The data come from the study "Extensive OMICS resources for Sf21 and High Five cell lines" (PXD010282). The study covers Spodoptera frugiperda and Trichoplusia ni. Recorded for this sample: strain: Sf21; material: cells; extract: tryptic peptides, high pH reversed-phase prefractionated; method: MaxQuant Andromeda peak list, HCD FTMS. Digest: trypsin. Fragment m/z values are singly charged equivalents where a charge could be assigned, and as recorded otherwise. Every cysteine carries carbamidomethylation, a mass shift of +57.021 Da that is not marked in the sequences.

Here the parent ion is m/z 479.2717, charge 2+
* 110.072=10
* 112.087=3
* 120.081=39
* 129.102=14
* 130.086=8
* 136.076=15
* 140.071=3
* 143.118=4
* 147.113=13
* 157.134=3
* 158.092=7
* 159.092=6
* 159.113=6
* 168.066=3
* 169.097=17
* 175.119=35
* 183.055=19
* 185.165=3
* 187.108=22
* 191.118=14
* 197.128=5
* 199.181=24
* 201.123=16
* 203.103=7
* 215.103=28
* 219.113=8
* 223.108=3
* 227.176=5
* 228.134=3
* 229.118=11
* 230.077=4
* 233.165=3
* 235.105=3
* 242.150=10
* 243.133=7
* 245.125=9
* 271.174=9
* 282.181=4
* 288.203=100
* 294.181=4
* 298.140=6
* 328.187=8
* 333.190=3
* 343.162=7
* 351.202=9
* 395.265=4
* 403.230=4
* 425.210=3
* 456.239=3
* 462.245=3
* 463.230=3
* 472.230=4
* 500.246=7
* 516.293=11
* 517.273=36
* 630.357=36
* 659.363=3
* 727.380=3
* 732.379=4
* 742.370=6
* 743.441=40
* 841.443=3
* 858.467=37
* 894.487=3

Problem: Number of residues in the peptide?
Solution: It contains 8 residues.

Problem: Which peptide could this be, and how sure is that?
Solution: VDLINDLR
Est. probability: 0.99
Runners-up: none in contention

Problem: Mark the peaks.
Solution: y2 (288.20), y6 (743.44), y7 (858.47), y5 (630.36), y4 (517.27), y1 (175.12), b2 (215.10), int. LI-CO (199.18), a2 (187.11), int. DL-CO (201.12), int. DL (229.12), y2-NH3 (271.17), b3 (328.19), y1-NH3 (158.09), y4-NH3 (500.25), int. IND (343.16), int. LI (227.18), y3 (403.23), int. ND (230.08), immonium R-NH3 (112.09), y7-NH3 (841.44), int. IN (228.13)

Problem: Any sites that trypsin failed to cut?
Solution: It has none.

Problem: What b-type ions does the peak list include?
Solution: b2 and b3.

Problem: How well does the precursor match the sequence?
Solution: Calculated m/z: 479.2718; error: -0.3 ppm.

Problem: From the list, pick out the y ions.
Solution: y1, y2, y3, y4, y5, y6 and y7.